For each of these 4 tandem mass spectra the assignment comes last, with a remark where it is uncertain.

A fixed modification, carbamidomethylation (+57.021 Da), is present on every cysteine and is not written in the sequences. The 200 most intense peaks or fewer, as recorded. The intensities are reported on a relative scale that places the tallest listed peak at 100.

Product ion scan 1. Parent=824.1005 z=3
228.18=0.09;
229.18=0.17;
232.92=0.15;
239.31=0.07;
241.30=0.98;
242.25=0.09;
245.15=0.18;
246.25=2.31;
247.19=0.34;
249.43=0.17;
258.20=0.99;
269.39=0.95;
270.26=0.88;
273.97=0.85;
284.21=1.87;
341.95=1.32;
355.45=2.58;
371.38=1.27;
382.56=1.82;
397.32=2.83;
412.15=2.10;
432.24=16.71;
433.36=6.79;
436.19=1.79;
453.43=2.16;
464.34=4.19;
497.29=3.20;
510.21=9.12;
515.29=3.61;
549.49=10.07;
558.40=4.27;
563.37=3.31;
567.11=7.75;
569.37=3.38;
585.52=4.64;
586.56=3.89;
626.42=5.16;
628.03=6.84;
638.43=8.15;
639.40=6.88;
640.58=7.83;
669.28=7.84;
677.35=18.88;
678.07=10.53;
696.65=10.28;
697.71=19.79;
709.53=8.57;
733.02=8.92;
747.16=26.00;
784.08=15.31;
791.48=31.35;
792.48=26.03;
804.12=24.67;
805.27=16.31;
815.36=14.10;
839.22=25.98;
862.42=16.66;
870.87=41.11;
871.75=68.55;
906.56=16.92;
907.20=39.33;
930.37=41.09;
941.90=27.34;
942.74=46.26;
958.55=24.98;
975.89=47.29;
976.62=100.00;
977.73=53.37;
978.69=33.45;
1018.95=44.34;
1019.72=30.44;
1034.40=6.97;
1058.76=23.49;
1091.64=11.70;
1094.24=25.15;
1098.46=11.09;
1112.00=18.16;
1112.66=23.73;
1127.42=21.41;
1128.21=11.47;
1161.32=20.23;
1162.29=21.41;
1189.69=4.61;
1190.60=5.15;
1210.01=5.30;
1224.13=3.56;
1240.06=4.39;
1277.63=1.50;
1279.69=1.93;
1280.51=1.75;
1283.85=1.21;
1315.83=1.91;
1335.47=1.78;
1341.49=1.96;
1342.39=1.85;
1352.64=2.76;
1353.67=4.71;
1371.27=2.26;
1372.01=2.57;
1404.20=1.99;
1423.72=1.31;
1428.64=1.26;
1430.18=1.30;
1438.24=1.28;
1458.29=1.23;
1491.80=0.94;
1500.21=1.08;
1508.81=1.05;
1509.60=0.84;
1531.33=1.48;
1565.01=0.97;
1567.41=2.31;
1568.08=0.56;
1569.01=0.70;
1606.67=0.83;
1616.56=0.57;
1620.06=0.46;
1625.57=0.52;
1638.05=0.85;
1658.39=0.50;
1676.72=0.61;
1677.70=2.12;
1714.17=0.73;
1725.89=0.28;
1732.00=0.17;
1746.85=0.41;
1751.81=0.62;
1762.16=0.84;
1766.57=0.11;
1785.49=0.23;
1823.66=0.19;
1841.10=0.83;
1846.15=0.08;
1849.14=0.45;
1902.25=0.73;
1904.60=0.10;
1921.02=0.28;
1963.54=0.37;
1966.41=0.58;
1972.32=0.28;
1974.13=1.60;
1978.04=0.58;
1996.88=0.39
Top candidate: RELQAVGFDVYGGVNAPYVWVK picked at isotope +3
Confidence in the match: 75%
Alternative assignments: RELQAVGFDVYGGVN(+0.98)APYVWVK picked at isotope +2 (prob. 20%)
Either deamidation, or the instrument picked a heavier isotope.
Labelled peaks (first sequence): 246.25 -> y_2 | 432.24 -> y_3 | 791.48 -> y_6 | 862.42 -> y_7 | 976.62 -> y_8 | 567.11 -> y_10^2+ | 1189.69 -> y_11 | 1352.64 -> y_12 | 784.08 -> y_14^2+ | 1091.64 -> y_20^2+ | 558.40 -> b_10^2+ | 839.22 -> b_16^2+ | 1018.95 -> b_19^2+ | 1112.00 -> b_20^2+ | 1161.32 -> b_21^2+ | 958.55 -> y_8-18 | 1058.76 -> y_9-17 | 510.21 -> b_4-17 | 549.49 -> b_10-18^2+ | 677.35 -> y_12^2+ or y_5-17 | 433.36 -> y_3 M+1 | 977.73 -> y_8 M+1

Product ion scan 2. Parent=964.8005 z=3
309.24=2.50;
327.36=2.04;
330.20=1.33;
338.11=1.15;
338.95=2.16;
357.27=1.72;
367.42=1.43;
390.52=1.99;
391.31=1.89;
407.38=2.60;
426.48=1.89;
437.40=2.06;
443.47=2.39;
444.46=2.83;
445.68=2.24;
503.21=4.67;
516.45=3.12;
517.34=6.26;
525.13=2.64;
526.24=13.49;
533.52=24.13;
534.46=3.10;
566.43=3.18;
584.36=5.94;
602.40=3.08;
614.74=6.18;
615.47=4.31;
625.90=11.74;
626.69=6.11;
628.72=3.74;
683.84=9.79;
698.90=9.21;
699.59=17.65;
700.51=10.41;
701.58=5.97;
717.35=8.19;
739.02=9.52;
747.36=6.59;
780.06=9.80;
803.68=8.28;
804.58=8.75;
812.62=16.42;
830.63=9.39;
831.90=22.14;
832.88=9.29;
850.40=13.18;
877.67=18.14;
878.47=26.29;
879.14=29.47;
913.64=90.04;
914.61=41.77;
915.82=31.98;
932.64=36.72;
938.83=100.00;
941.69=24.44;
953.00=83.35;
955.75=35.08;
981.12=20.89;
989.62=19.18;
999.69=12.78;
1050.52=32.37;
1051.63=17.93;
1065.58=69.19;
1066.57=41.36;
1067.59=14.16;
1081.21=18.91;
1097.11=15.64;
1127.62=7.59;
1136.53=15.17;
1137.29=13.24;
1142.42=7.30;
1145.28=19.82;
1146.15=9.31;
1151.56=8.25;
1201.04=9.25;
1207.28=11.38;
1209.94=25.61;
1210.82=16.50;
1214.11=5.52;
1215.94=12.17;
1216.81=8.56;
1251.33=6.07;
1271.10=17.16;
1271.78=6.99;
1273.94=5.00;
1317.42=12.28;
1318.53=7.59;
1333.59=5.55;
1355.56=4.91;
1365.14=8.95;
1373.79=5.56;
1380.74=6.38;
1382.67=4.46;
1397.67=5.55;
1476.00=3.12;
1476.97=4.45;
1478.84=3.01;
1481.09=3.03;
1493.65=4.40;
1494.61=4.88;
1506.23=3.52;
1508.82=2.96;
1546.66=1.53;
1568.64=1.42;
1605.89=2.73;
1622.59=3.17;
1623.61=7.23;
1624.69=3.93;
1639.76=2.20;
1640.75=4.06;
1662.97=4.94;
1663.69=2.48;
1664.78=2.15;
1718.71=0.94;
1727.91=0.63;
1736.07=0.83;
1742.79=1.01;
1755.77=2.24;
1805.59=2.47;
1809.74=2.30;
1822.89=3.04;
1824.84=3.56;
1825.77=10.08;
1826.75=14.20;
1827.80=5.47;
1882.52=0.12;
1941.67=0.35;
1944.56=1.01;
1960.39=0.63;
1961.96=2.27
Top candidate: FDSDPNSN(+0.98)VCPVCLGYPGVLPVLNEK picked at isotope +1
Confidence in the match: 55%
Alternative assignments: FDSDPN(+0.98)SNVCPVCLGYPGVLPVLNEK picked at isotope +1 (prob. 30%)
Labelled peaks (first sequence): 602.40 -> y_5 | 699.59 -> y_6 | 812.62 -> y_7 | 533.52 -> y_10^2+ | 780.06 -> y_14^2+ | 1271.78 -> y_23^2+ | 878.47 -> b_8 | 1333.59 -> b_12 | 1493.65 -> b_13 | 747.36 -> b_13^2+ | 1663.69 -> b_15 | 1826.75 -> b_16 | 913.64 -> b_16^2+ | 1097.11 -> b_20^2+ | 1136.53 -> b_21-18^2+ | 850.40 -> a_8 | 700.51 -> y_6 M+1 | 1494.61 -> b_13 M+1 | 1664.78 -> b_15 M+1 | 1827.80 -> b_16 M+1

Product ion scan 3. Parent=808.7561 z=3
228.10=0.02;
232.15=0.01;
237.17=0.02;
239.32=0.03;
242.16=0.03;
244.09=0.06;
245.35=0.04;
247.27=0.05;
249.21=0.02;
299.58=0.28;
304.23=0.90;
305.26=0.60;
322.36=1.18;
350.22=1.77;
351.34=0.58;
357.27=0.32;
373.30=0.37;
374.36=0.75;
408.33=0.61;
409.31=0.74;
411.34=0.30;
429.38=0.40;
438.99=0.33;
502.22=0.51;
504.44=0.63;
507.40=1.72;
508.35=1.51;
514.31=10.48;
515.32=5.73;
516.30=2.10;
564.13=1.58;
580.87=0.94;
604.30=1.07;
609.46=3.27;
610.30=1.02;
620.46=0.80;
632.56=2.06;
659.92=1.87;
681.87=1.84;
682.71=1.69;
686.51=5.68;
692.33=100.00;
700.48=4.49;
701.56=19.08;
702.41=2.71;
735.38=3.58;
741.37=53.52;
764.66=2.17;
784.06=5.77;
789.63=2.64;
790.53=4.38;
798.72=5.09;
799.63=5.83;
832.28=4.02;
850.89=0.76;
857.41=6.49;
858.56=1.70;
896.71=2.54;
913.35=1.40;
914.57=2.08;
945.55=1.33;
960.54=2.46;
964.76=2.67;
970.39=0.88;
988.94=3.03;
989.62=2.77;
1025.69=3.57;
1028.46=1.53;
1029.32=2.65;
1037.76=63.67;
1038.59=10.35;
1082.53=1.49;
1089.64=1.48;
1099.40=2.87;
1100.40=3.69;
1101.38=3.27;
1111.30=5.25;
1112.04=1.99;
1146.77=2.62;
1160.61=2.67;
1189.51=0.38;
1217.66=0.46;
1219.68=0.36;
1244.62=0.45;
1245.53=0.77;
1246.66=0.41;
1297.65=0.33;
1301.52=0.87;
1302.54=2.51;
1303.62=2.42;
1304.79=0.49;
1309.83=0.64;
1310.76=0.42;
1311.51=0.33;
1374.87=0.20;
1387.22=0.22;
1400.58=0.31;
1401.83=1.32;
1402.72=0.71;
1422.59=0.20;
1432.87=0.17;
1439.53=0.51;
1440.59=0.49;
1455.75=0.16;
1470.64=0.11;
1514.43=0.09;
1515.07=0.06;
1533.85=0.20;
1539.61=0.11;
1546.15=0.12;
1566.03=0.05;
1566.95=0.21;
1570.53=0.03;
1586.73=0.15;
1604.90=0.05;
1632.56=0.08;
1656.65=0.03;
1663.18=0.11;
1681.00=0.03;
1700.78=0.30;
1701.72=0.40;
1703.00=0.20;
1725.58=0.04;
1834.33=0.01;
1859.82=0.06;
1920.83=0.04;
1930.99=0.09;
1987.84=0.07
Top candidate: MAFPGQENSVVHRIPLSADQVK picked at isotope +1
Confidence in the match: 99%
Labelled peaks: 632.56 -> y_11^2+ | 896.71 -> y_16^2+ | 960.54 -> y_17^2+ | 988.94 -> y_18^2+ | 1037.76 -> y_19^2+ | 692.33 -> y_19^3+ | 1111.30 -> y_20^2+ | 741.37 -> y_20^3+ | 1146.77 -> y_21^2+ | 1160.61 -> b_11 | 784.06 -> b_14^2+ | 1025.69 -> b_19^2+

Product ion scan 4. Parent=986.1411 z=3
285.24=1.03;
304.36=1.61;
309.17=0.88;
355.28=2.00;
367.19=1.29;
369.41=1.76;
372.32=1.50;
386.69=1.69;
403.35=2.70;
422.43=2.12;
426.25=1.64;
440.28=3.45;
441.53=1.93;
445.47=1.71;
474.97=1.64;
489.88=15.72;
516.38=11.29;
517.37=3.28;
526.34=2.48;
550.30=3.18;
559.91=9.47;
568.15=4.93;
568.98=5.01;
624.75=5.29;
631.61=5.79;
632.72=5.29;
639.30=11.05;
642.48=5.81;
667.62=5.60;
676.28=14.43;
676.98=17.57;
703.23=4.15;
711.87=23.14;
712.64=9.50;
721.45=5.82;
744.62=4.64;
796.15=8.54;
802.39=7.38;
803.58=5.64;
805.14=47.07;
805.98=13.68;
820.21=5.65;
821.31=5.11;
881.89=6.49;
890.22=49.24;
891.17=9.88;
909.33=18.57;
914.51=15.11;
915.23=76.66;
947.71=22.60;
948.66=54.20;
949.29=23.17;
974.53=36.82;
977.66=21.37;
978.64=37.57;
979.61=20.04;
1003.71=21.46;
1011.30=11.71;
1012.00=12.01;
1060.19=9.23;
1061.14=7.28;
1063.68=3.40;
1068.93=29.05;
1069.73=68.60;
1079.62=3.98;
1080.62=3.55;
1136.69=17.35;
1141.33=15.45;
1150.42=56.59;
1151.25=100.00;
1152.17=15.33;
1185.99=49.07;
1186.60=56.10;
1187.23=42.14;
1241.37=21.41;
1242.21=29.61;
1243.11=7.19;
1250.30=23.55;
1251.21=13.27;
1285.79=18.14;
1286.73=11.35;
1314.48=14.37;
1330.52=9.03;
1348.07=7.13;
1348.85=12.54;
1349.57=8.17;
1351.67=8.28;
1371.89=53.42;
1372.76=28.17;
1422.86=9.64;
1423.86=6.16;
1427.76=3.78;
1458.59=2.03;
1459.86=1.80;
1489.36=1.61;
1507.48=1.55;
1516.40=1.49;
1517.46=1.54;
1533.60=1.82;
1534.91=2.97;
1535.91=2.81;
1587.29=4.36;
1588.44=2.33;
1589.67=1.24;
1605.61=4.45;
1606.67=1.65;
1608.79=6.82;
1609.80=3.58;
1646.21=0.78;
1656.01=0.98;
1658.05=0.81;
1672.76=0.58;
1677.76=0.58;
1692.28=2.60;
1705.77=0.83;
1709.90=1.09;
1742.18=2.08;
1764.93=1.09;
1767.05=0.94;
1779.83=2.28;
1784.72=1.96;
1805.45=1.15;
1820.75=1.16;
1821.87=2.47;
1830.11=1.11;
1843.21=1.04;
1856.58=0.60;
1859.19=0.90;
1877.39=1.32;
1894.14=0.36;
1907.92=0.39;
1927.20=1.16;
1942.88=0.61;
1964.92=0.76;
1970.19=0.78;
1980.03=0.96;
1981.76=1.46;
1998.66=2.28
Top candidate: LTN(+0.98)GAQAYDQDGIWASQGTPHLDLVER
Confidence in the match: 90%
Alternative assignments: LTNGAQ(+0.98)AYDQDGIWASQGTPHLDLVER (prob. 5%)
Positional isomers that this scan does not fully resolve.
Labelled peaks (first sequence): 403.35 -> y_3 | 516.38 -> y_4 | 744.62 -> y_6 | 978.64 -> y_8 | 489.88 -> y_8^2+ | 1079.62 -> y_9 | 1136.69 -> y_10 | 1351.67 -> y_12 | 676.28 -> y_12^2+ | 1422.86 -> y_13 | 711.87 -> y_13^2+ | 1608.79 -> y_14 | 805.14 -> y_14^2+ | 890.22 -> y_16^2+ | 947.71 -> y_17^2+ | 1012.00 -> y_18^2+ | 1068.93 -> y_19^2+ | 1150.42 -> y_20^2+ | 1185.99 -> y_21^2+ | 1250.30 -> y_22^2+ | 1285.79 -> y_23^2+ | 1314.48 -> y_24^2+ | 1371.89 -> y_25^2+ | 915.23 -> y_25^3+ | 948.66 -> y_26^3+ | 820.21 -> b_8 | 1063.68 -> b_10 | 1348.85 -> b_13 | 1534.91 -> b_14 | 1605.61 -> b_15 | 796.15 -> y_14-18^2+ | 1060.19 -> y_19-18^2+ | 1241.37 -> y_22-18^2+ | 440.28 -> b_5-18 | 639.30 -> b_7-18 | 802.39 -> b_8-18 | 1330.52 -> b_13-18 | 517.37 -> y_4 M+1 | 979.61 -> y_8 M+1 | 1423.86 -> y_13 M+1 | 1535.91 -> b_14 M+1 | 1606.67 -> b_15 M+1 | 1609.80 -> y_14 M+1

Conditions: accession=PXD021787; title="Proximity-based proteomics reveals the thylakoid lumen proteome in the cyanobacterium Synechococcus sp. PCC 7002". The study covers Synechococcus sp. and Picosynechococcus sp. PCC 7002. APEX2 proximity labelling was used to map the thylakoid lumen proteome of the cyanobacterium Synechococcus sp. PCC 7002. Biotinylated proteins from cells expressing lumen-targeted PsbU-APEX2 were compared with those from cells expressing cytoplasmic GFP-APEX2 (two independent samples each) by label-free proteomics. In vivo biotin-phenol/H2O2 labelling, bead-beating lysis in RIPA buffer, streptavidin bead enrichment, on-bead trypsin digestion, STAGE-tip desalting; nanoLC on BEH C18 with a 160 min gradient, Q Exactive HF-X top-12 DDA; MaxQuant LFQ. Proteins were digested with trypsin. Data acquired on Q Exactive HF-X. Expect fragment mass errors of up to 0.5 m/z.